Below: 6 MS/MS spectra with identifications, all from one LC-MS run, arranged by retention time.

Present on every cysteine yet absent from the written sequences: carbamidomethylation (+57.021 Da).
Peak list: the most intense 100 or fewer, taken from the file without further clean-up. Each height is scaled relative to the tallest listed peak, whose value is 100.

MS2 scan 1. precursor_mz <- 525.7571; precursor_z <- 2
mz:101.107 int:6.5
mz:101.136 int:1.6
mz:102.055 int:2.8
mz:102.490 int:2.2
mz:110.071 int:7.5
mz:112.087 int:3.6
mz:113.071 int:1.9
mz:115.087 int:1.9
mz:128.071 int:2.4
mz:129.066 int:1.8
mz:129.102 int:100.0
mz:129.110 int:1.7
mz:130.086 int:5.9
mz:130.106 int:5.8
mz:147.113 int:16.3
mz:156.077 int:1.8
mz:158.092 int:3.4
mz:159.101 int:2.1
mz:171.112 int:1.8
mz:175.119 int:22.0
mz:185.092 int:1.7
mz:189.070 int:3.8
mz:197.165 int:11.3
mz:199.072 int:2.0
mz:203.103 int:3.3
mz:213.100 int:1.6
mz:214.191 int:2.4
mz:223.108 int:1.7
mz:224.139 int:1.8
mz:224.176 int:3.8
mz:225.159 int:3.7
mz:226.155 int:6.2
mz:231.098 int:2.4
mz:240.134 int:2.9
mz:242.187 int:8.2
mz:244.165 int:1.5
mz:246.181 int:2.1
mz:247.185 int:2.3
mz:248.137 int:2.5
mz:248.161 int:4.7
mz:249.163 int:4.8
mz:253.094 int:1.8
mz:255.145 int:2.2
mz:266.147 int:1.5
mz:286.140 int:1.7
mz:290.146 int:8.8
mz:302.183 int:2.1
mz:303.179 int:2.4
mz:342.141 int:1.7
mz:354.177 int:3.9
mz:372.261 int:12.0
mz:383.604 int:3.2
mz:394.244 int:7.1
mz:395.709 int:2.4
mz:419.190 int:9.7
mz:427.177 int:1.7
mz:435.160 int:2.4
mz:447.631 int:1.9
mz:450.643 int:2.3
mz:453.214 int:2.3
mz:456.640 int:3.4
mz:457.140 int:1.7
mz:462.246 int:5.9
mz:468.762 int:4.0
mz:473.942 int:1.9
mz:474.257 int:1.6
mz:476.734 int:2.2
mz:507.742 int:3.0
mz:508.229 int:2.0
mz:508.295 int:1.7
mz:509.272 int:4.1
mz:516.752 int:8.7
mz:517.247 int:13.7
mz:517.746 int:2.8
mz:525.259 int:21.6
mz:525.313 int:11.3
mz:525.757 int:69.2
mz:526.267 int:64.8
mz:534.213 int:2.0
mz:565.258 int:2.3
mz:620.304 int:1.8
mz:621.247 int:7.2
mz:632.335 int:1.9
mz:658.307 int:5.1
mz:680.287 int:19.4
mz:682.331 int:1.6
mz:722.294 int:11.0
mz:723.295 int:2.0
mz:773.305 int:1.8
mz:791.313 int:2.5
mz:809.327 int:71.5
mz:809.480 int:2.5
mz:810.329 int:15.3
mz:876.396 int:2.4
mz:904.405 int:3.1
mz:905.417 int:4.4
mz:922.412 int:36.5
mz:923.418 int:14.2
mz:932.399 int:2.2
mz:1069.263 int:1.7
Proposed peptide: KLSTSDEDR
P(correct): 0.99
Runners-up: nothing close
Bond coverage: 8 of 8 | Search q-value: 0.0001 | Observed mass: 1049.500 Da
Peak identities: 175.12 -> y1 +R, 290.15 -> y2 +D, 419.19 -> y3 +E, 534.21 -> y4 +D, 621.25 -> y5 +S, 722.29 -> y6 +T, 809.33 -> y7 +S, 922.41 -> y8 +L, 242.19 -> b2 +KL, 876.40 -> b8, 158.09 -> y1-NH3, 791.31 -> y7-H2O, 904.41 -> y8-H2O, 224.18 -> b2-H2O, 225.16 -> b2-NH3, 101.11 -> a1, 214.19 -> a2, 516.75 -> precursor-H2O++, 517.25 -> precursor-NH3++, 525.76 -> precursor++, 102.06 -> imm E, 112.09 -> imm R-NH3, 517.75 -> precursor-NH3++ isotope, 723.30 -> y6 isotope, 810.33 -> y7 isotope, 923.42 -> y8 isotope

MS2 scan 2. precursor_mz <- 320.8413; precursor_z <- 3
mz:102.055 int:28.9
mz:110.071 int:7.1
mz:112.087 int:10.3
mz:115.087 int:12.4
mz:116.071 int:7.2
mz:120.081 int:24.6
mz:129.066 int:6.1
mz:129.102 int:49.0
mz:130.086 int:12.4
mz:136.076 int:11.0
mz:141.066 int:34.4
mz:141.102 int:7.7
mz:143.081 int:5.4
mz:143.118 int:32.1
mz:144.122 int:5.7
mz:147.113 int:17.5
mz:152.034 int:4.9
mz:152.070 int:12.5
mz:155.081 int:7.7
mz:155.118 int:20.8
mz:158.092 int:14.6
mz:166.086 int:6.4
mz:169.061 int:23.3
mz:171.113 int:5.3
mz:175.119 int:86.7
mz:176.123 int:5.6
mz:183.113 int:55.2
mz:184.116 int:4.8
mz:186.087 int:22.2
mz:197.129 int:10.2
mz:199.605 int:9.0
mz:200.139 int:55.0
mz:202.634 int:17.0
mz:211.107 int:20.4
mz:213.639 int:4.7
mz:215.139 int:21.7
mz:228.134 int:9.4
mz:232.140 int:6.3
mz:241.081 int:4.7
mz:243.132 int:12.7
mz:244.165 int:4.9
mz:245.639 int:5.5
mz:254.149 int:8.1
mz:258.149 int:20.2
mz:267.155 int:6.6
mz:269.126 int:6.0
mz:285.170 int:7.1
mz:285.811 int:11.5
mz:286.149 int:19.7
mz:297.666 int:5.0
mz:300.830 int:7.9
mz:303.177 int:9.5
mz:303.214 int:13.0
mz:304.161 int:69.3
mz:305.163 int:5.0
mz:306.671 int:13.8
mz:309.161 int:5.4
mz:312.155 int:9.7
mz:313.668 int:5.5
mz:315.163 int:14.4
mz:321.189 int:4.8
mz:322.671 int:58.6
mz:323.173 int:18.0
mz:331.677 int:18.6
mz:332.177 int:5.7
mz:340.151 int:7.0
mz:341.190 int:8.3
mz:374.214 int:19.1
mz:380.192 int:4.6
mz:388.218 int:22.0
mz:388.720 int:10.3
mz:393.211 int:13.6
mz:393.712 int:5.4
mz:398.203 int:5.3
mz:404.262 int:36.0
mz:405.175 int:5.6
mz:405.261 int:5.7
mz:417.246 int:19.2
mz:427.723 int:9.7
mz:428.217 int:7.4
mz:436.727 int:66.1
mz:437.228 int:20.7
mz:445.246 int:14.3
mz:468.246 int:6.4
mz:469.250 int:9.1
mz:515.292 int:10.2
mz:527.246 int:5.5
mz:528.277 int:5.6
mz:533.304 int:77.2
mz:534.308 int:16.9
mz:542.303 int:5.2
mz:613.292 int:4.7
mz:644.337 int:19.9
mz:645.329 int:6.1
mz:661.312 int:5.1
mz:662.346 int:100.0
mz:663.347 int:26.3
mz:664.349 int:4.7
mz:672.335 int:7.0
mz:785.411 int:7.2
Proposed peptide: ANIEETKR
P(correct): 0.99
Runners-up: nothing close
Bond coverage: 6 of 7 | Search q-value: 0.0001 | Observed mass: 959.502 Da
Peak identities: 175.12 -> y1 +R, 303.21 -> y2 +K, 404.26 -> y3 +T, 202.63 -> y3++, 533.30 -> y4 +E, 267.16 -> y4++, 662.35 -> y5 +E, 331.68 -> y5++, 388.22 -> y6++ +I, 186.09 -> b2 +AN, 428.22 -> b4 +IE, 515.29 -> y4-H2O, 258.15 -> y4-H2O++, 644.34 -> y5-H2O, 322.67 -> y5-H2O++, 436.73 -> y7-NH3++, 169.06 -> b2-NH3, 158.09 -> a2, 315.16 -> precursor-NH3+++, 200.14 -> int NI-CO, 215.14 -> int IE-CO, 228.13 -> int NI, 243.13 -> int IE, 102.06 -> imm E, 112.09 -> imm R-NH3, 176.12 -> y1 isotope, 323.17 -> y5-H2O++ isotope, 332.18 -> y5++ isotope, 388.72 -> y6++ isotope, 437.23 -> y7-NH3++ isotope, 534.31 -> y4 isotope, 663.35 -> y5 isotope, 664.35 -> y5 2nd isotope

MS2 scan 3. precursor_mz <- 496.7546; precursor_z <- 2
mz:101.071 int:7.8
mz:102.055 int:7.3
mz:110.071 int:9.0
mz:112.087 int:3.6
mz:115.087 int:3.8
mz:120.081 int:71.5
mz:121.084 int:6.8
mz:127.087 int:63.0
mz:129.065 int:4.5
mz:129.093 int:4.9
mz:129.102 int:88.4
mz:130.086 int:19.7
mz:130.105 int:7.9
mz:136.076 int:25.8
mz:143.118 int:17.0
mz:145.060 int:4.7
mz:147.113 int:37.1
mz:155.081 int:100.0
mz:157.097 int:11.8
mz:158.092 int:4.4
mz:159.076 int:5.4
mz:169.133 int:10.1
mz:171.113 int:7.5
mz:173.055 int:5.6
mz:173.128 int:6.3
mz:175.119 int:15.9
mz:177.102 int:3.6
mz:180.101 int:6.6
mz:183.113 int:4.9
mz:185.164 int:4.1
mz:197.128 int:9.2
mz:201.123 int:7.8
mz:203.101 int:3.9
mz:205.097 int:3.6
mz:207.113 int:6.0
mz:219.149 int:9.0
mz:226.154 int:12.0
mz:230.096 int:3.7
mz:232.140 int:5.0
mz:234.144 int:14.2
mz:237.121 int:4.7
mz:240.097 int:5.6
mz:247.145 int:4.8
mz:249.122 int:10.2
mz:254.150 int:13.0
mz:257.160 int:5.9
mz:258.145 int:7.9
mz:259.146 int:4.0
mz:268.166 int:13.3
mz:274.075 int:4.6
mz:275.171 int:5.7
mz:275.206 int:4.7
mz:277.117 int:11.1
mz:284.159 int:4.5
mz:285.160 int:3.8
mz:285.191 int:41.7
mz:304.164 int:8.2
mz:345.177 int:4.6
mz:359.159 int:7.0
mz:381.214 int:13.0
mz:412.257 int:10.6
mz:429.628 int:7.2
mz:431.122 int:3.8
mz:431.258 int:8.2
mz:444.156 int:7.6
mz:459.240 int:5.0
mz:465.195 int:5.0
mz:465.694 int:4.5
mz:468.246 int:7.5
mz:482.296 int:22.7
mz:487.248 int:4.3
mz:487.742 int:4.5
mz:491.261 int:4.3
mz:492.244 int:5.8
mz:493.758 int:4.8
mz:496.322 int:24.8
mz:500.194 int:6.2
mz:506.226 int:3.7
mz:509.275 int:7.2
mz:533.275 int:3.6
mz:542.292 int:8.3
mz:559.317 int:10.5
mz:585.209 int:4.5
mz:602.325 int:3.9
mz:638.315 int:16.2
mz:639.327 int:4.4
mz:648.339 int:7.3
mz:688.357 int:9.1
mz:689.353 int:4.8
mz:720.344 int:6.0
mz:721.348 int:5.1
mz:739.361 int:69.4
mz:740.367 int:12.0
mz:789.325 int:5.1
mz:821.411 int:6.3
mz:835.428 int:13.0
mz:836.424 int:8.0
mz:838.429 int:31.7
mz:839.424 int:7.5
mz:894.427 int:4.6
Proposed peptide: GPVTEQFSK
P(correct): 0.99
Runners-up: nothing close
Bond coverage: 8 of 8 | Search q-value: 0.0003 | Observed mass: 991.495 Da
Peak identities: 147.11 -> y1 +K, 234.14 -> y2 +S, 381.21 -> y3 +F, 509.28 -> y4 +Q, 638.32 -> y5 +E, 739.36 -> y6 +T, 838.43 -> y7 +V, 468.25 -> y8++ +P, 155.08 -> b2 +GP, 254.15 -> b3 +V, 129.10 -> y1-H2O, 130.09 -> y1-NH3, 491.26 -> y4-H2O, 492.24 -> y4-NH3, 459.24 -> y8-H2O++, 127.09 -> a2, 226.15 -> a3, 169.13 -> int PV-CO, 173.13 -> int VT-CO, 183.11 -> int VT-H2O, 197.13 -> int PV, 201.12 -> int VT, 359.16 -> int TEQ, 506.23 -> int TEQF, 101.07 -> imm Q, 102.06 -> imm E, 120.08 -> imm F, 121.08 -> imm F isotope, 130.11 -> y1-H2O isotope, 740.37 -> y6 isotope
Likely co-fragmented peptide: GVFEQGVQK (2+, m/z 496.26): 157.10 -> b2, 275.17 -> y2, 304.16 -> b3, 431.26 -> y4, 559.32 -> y5, 688.36 -> y6, 835.43 -> y7

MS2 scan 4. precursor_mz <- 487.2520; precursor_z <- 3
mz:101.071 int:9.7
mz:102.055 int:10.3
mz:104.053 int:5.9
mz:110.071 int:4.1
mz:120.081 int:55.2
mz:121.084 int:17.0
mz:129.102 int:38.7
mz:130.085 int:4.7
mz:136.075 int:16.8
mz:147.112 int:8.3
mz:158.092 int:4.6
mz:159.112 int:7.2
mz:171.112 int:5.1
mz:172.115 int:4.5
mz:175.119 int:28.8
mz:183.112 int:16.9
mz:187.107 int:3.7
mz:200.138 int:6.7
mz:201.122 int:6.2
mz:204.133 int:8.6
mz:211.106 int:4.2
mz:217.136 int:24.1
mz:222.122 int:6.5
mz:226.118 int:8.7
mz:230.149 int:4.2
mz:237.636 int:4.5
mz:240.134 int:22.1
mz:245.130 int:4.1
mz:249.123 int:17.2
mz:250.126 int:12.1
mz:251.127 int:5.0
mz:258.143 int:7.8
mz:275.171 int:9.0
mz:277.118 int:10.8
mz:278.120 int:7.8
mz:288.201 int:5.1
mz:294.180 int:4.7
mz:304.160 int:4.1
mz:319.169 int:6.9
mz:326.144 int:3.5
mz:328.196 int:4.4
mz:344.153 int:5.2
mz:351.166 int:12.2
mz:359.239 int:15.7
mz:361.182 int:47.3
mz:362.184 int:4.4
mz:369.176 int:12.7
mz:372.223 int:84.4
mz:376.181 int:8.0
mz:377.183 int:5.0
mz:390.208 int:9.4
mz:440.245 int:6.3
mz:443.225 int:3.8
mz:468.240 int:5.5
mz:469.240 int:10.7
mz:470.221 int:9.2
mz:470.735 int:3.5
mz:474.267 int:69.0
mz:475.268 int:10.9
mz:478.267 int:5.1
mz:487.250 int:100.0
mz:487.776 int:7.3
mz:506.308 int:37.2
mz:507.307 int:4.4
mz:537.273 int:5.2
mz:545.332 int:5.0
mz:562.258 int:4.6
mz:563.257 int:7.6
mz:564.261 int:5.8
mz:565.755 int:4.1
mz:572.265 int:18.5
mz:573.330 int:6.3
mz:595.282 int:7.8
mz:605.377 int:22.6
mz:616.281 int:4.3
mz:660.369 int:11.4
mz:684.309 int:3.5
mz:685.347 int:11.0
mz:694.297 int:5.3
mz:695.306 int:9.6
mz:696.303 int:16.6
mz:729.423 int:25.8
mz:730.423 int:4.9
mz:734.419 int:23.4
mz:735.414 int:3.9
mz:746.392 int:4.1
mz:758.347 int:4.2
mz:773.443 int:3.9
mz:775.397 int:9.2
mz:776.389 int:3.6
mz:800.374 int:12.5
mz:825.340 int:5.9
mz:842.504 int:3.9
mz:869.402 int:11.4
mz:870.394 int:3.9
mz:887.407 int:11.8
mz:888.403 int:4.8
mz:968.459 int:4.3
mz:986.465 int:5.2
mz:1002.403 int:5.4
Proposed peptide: KAQDEIDSVLGER
P(correct): 0.99
Runners-up: nothing close
Bond coverage: 11 of 12 | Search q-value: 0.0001 | Observed mass: 1458.734 Da
Peak identities: 175.12 -> y1 +R, 304.16 -> y2 +E, 361.18 -> y3 +G, 474.27 -> y4 +L, 237.64 -> y4++, 573.33 -> y5 +V, 660.37 -> y6 +S, 775.40 -> y7 +D, 200.14 -> b2 +KA, 328.20 -> b3 +Q, 443.23 -> b4 +D, 572.27 -> b5 +E, 685.35 -> b6 +I, 800.37 -> b7 +D, 887.41 -> b8 +S, 986.47 -> b9 +V, 158.09 -> y1-NH3, 344.15 -> y3-NH3, 183.11 -> b2-NH3, 869.40 -> b8-H2O, 968.46 -> b9-H2O, 487.25 -> precursor+++, 101.07 -> imm Q, 102.06 -> imm E, 362.18 -> y3 isotope, 475.27 -> y4 isotope, 888.40 -> b8 isotope

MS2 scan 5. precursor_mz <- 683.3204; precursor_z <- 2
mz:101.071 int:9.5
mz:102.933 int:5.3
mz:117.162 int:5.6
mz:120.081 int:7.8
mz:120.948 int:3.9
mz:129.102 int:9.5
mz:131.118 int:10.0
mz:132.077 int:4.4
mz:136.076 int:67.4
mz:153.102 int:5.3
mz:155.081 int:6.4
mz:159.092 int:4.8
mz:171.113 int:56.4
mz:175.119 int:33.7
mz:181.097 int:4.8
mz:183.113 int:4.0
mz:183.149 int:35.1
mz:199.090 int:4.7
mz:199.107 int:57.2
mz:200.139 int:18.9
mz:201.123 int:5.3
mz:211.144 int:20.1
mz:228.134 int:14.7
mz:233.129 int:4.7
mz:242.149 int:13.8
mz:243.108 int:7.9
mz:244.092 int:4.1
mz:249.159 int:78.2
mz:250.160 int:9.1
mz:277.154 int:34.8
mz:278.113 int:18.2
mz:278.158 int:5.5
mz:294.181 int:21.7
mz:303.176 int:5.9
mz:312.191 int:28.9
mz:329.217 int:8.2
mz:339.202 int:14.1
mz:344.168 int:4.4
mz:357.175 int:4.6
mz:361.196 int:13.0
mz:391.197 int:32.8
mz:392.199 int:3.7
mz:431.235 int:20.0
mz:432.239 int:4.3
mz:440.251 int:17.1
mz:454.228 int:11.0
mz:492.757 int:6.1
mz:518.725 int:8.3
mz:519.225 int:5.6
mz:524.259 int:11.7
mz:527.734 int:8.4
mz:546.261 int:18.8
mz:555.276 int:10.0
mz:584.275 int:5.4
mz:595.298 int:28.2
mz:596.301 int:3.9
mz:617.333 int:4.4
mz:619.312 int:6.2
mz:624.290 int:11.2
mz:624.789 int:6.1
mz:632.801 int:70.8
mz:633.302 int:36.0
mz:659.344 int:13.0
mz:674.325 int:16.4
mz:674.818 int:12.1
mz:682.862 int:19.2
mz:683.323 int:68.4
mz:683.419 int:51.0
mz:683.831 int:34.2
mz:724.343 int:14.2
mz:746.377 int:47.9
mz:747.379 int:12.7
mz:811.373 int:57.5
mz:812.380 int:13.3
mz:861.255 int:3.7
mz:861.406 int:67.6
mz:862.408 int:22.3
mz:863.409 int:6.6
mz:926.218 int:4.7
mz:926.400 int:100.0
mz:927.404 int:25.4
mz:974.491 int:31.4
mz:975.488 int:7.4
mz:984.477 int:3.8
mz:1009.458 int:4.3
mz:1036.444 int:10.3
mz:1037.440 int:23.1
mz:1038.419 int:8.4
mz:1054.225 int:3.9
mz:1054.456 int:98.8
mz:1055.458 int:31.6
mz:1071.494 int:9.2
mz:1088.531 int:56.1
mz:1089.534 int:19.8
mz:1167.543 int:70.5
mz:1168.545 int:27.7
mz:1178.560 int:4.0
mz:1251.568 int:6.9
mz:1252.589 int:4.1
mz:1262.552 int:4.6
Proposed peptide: TPLQDSEAYWR
P(correct): 0.90
Runners-up: nothing close
Bond coverage: 10 of 10 | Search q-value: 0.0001 | Observed mass: 1364.626 Da
Peak identities: 175.12 -> y1 +R, 361.20 -> y2 +W, 524.26 -> y3 +Y, 595.30 -> y4 +A, 724.34 -> y5 +E, 811.37 -> y6 +S, 926.40 -> y7 +D, 1054.46 -> y8 +Q, 527.73 -> y8++, 1167.54 -> y9 +L, 584.28 -> y9++, 632.80 -> y10++ +P, 199.11 -> b2 +TP, 312.19 -> b3 +L, 440.25 -> b4 +Q, 555.28 -> b5 +D, 344.17 -> y2-NH3, 1036.44 -> y8-H2O, 1037.44 -> y8-NH3, 518.73 -> y8-H2O++, 181.10 -> b2-H2O, 294.18 -> b3-H2O, 171.11 -> a2, 674.33 -> precursor-H2O++, 674.82 -> precursor-NH3++, 683.32 -> precursor++, 183.15 -> int PL-CO, 211.14 -> int PL, 242.15 -> int LQ, 244.09 -> int QD, 339.20 -> int PLQ, 357.18 -> int LQD, 454.23 -> int PLQD, 101.07 -> imm Q, 136.08 -> imm Y, 159.09 -> imm W, 519.23 -> y8-H2O++ isotope, 596.30 -> y4 isotope, 633.30 -> y10++ isotope, 812.38 -> y6 isotope, 927.40 -> y7 isotope, 1055.46 -> y8 isotope, 1168.55 -> y9 isotope

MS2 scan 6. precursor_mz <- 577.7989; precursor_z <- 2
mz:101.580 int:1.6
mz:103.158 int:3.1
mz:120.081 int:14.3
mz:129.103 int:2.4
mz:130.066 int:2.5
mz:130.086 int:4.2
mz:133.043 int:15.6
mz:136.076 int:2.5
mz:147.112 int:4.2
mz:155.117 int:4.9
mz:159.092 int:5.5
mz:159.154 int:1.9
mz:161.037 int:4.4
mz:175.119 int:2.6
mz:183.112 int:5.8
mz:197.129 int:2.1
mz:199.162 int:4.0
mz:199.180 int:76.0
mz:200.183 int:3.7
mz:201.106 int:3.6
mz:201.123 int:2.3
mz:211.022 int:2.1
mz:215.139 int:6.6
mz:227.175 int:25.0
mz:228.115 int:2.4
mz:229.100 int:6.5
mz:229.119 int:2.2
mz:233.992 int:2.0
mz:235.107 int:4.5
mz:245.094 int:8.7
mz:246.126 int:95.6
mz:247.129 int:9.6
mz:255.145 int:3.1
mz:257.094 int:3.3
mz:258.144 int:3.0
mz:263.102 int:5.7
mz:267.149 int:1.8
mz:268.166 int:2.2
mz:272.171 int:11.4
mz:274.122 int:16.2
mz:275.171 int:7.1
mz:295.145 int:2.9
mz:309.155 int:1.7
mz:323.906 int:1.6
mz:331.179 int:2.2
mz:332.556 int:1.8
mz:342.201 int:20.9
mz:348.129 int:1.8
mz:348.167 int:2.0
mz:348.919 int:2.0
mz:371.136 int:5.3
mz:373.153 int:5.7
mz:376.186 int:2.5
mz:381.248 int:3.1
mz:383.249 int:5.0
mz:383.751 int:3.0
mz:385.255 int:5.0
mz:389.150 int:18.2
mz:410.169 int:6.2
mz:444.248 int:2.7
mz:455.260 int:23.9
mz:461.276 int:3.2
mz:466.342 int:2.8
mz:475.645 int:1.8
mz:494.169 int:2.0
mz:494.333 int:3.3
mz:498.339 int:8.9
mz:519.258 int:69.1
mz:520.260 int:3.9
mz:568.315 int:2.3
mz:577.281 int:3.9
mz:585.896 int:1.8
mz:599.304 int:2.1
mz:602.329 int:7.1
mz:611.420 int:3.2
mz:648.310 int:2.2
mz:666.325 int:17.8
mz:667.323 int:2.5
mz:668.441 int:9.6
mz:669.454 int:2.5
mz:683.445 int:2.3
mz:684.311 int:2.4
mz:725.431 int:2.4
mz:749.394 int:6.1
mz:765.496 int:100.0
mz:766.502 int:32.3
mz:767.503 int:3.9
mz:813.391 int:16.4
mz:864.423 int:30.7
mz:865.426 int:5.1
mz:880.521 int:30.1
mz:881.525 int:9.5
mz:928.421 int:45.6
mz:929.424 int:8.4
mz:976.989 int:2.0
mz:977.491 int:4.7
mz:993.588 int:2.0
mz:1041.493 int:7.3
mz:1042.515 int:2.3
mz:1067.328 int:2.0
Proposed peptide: LLDFFPM[Oxidation]QK
P(correct): 0.99
Runners-up: nothing close
Bond coverage: 6 of 8 | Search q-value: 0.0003 | Observed mass: 1153.583 Da
Peak identities: 147.11 -> y1 +K, 275.17 -> y2 +Q, 519.26 -> y4 +PM[Oxidation], 666.33 -> y5 +F, 813.39 -> y6 +F, 928.42 -> y7 +D, 227.18 -> b2 +LL, 342.20 -> b3 +D, 129.10 -> y1-H2O, 130.09 -> y1-NH3, 258.14 -> y2-NH3, 455.26 -> y4-CH4SO, 602.33 -> y5-CH4SO, 749.39 -> y6-CH4SO, 864.42 -> y7-CH4SO, 199.18 -> a2, 373.15 -> int PM[Oxidation]Q, 376.19 -> int LDF, 410.17 -> int DFF, 120.08 -> imm F, 200.18 -> a2 isotope, 520.26 -> y4 isotope, 667.32 -> y5 isotope, 865.43 -> y7-CH4SO isotope, 929.42 -> y7 isotope
Likely co-fragmented peptide: CIDPGLLLPR (2+, m/z 577.32): 175.12 -> y1, 272.17 -> y2, 274.12 -> b2, 385.26 -> y3, 389.15 -> b3, 498.34 -> y4, 611.42 -> y5, 668.44 -> y6, 765.50 -> y7, 880.52 -> y8

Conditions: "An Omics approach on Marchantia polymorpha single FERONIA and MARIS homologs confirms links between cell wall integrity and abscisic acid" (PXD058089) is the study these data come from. The material is from Marchantia polymorpha. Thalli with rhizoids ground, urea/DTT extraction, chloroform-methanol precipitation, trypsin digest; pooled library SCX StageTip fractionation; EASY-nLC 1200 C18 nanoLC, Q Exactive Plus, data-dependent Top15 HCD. Experimental condition: run type: fraction series; material: thallus with rhizoids; pooled conditions: Tak-1, Tak-2, Mpfer-1, Mpmri-1; extract: strong cation exchange fractionation; fraction: SCX fraction 7. Enzyme used for proteolysis: trypsin. MS2 spectra: HCD, acquired on Q Exactive Plus.